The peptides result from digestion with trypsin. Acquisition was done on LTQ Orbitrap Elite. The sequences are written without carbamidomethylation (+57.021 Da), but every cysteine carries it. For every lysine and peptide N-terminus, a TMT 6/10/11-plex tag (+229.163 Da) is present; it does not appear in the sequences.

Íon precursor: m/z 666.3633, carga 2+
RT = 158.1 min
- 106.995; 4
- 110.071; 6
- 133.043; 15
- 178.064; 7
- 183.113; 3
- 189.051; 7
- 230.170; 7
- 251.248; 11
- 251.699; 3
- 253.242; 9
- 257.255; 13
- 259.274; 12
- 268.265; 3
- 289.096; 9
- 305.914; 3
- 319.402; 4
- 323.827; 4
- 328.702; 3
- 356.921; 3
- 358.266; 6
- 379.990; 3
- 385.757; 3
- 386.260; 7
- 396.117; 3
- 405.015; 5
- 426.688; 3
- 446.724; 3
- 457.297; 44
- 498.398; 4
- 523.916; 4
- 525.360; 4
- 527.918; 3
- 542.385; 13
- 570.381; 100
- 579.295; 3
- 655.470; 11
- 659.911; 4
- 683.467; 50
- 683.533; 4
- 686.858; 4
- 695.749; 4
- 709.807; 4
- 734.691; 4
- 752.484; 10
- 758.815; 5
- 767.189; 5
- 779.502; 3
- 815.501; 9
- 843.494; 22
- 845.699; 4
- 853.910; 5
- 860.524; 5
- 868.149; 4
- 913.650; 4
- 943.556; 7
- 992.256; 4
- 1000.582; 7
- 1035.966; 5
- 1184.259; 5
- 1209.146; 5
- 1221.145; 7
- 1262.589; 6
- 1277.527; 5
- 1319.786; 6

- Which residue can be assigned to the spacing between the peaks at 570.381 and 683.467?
  Taking the difference yields 113.086, in agreement with leucine or isoleucine (L/I), residue mass 113.084.

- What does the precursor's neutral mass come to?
  1330.712 Da [(m/z − 1.00728) × 2].

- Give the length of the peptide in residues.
  Its length is 10 residues.

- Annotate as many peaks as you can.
  b2 +GV 386.26 | b3 +A 457.30 | b4 +L 570.38 | b5 +I 683.47 | b6 +C 843.49 | a2 358.27 | a4 542.39 | a5 655.47 | a6 815.50 | int. CQ 289.10 | imm. C(cam) 133.04 | cleaved tag 230.17

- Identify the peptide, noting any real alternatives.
  GVALICQLND
Certainty: 90%

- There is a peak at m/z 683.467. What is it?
  The ion b5 accounts for m/z 683.467: the first 5 residues (GVALI), charge 1+.

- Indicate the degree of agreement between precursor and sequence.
  That is an error of +0.2 ppm, since the calculated m/z is 666.3632.